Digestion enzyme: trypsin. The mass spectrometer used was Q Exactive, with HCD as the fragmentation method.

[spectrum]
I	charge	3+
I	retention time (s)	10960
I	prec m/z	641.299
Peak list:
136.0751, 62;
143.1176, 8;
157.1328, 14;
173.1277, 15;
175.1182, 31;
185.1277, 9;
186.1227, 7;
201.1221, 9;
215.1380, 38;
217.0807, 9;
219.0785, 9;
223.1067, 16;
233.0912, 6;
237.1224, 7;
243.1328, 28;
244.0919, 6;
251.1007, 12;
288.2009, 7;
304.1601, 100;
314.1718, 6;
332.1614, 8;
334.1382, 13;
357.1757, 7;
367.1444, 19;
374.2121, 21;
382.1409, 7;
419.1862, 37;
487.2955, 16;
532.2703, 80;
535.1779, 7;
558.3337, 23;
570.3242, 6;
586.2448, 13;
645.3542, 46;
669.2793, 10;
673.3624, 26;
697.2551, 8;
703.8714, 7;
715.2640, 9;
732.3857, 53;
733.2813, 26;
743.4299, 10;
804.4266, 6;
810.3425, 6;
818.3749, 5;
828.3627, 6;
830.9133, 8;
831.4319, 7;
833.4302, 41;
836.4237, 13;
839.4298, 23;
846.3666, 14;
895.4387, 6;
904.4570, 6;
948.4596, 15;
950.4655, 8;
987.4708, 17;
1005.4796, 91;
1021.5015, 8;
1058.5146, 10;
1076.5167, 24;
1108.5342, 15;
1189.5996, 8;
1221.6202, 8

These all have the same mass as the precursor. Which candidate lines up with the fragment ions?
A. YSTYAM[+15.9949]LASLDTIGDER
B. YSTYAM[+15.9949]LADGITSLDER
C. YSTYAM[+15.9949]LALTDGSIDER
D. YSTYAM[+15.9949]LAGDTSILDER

Best fit: D

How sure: 99%
Ions assigned:
ion	m/z
y2	304.1601
y9	1005.4796
y4	532.2703
immonium Y	136.0751
y6	732.3857
y5	645.3542
y7	833.4302
y3	419.1862
y1	175.1182
b6	733.2813
y10	1076.5167
y9-H2O	987.4708
a2	223.1067
int(SI-CO)	173.1277
y8	948.4596
b7	846.3666
int(LA-CO)	157.1328
b5	586.2448
b3-H2O	334.1382
b2	251.1007
y10-H2O	1058.5146
int(LA)	185.1277
int(SI)	201.1221
int(DT)	217.0807
int(AM[+15.9949])	219.0785
int(AM[+15.9949]L)	332.1614
y11	1189.5996
int(YAM[+15.9949])	382.1409
int(LAGD)	357.1757
b7-H2O	828.3627
y5-H2O^2+	314.1718
b2-H2O	233.0912
int(AGD)	244.0919
a7	818.3749